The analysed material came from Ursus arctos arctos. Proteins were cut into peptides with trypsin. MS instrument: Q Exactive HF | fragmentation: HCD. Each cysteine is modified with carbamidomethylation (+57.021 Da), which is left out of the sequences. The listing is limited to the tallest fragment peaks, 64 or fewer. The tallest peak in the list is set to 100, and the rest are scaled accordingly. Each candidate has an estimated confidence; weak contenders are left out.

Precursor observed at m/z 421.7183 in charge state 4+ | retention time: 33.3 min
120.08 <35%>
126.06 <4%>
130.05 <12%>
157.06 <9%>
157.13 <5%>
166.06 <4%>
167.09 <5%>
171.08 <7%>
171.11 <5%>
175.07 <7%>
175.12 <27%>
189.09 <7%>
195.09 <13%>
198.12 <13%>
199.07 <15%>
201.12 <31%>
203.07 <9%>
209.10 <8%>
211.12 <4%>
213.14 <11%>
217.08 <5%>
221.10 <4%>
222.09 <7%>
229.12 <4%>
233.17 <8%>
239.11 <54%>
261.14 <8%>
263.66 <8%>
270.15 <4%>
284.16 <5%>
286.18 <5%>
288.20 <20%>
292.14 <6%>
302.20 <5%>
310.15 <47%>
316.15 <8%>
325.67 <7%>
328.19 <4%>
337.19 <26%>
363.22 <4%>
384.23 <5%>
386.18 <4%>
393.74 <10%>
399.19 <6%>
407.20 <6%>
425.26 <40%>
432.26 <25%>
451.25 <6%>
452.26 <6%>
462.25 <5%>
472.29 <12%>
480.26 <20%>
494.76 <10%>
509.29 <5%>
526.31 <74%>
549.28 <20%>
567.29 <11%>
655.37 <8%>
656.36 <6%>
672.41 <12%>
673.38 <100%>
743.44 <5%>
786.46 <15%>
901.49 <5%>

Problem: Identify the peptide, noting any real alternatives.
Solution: THALGSESDIFTHLR
Estimated probability: 99%

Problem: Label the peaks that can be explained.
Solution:
120.08	immonium F
171.11	internal-LG
175.07	internal-SD-CO
175.12	y1
189.09	internal-SE-CO
199.07	internal-SE-H2O
201.12	internal-DI-CO
203.07	internal-SD
209.10	internal-HA
211.12	a2
213.14	y3 2+
217.08	internal-SE
221.10	b2-H2O
229.12	internal-DI
239.11	b2
263.66	y4 2+
288.20	y2
292.14	b3-H2O
310.15	b3
316.15	internal-SDI
328.19	y5-H2O 2+
337.19	y5 2+
386.18	internal-FTH
393.74	y6 2+
425.26	y3
451.25	y7 2+
452.26	a5
462.25	b5-H2O
480.26	b5
494.76	y8 2+
509.29	y4-NH3
526.31	y4
549.28	b6-H2O
567.29	b6
655.37	y5-H2O
673.38	y5
786.46	y6
901.49	y7

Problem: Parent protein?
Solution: Fibrinogen alpha chain (A0A452RFM8, Ursus americanus), residues 740 to 754; number of other genes with the same peptide: 2.